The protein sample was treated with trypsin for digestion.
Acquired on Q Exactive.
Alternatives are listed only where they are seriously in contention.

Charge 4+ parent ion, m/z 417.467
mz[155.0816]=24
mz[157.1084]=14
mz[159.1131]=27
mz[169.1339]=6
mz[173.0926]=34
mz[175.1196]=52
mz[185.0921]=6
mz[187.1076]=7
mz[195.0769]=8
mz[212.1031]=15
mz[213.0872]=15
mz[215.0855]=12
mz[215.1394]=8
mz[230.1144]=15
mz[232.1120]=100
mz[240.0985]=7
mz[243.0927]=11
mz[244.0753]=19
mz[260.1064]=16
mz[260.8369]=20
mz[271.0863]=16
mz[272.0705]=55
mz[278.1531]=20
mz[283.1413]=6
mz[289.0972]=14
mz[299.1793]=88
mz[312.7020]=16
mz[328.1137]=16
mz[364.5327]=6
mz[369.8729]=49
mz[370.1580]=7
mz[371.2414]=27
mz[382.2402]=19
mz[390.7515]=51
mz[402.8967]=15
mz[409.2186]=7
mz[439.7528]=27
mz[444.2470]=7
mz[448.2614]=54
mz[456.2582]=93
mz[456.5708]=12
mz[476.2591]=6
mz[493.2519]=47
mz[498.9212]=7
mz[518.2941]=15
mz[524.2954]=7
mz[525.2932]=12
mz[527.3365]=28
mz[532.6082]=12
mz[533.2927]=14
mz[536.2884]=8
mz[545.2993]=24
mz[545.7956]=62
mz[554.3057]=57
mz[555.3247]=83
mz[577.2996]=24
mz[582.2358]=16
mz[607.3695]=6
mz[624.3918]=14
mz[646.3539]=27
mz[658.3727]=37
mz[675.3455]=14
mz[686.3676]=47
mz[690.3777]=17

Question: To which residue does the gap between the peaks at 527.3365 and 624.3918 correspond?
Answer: Subtraction gives 97.0553, which matches the residue mass of proline (P) (97.0528).

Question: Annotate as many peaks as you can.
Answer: 175.12: y1 +R, 371.24: y3 +PV, 527.34: y4 +R, 624.39: y5 +P, 312.70: y5^2, 390.75: y6^2 +R, 260.84: y6^3, 448.26: y7^2 +D, 299.18: y7^3, 554.31: y9^2 +PD, 369.87: y9^3, 402.90: y10^3 +V, 498.92: y12^3 +QC[+57.0215], 532.61: y13^3 +T, 173.09: b2 +AT, 157.11: y1-18, 607.37: y5-17, 382.24: y6-17^2, 439.75: y7-17^2, 545.30: y9-18^2, 545.80: y9-17^2, 675.35: y11-17^2, 155.08: b2-18, 283.14: b3-18, 185.09: PD-28 internal, 212.10: TQ-18 internal, 213.09: PD internal, 230.11: TQ internal, 232.11: C[+57.0215]V-28 internal, 260.11: C[+57.0215]V internal, 289.10: QC[+57.0215] internal, 328.11: PDD internal, 525.29: DRPR internal

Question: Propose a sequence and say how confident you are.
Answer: ATQC[+57.0215]VPDDRPRPVR (confidence 99%)

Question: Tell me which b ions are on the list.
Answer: b2.